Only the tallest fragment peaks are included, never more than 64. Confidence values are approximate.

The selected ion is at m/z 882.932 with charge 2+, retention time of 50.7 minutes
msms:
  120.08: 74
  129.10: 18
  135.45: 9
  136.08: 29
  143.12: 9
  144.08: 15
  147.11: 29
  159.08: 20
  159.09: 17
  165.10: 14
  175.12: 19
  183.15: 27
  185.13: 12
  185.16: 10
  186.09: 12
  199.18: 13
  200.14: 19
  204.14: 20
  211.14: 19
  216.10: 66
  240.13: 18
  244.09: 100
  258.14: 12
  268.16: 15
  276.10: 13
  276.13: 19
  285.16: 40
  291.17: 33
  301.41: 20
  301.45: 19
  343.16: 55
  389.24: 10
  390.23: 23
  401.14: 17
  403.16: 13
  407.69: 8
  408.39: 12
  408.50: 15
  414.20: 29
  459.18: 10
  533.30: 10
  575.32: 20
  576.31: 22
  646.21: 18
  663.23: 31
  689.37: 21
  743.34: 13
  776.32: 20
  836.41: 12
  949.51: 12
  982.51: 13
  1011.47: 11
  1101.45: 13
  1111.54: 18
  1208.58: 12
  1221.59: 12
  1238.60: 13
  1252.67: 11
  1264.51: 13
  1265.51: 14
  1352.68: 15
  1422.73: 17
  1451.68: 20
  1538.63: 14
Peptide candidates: {"(+57.02)-DAVALC(+57.02)ELFNWLEK": "toss-up, 50%", "D(+57.02)AVALC(+57.02)ELFNWLEK": "long shot, 20%", "something else": "long shot, 30%"}
The site of the modification is ambiguous.
Interpreted peaks, assuming the first:
b2 244.09
immonium F 120.08
a2 216.10
b3 343.16
y1 147.11
b4 414.20
y5 689.37
y4 575.32
y1-H2O 129.10
immonium W 159.09
y11 1422.73
internal LC(+57.02)E 403.16
y9 1238.60
y2-H2O 258.14
y7 949.51
y3 389.24

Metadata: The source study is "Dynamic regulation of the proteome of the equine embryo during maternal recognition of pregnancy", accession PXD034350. This sample is of Equus caballus origin. Experimental condition: material: embryo (conceptus). Proteins were proteolysed with trypsin. Recorded with HCD fragmentation (instrument: Q Exactive HF).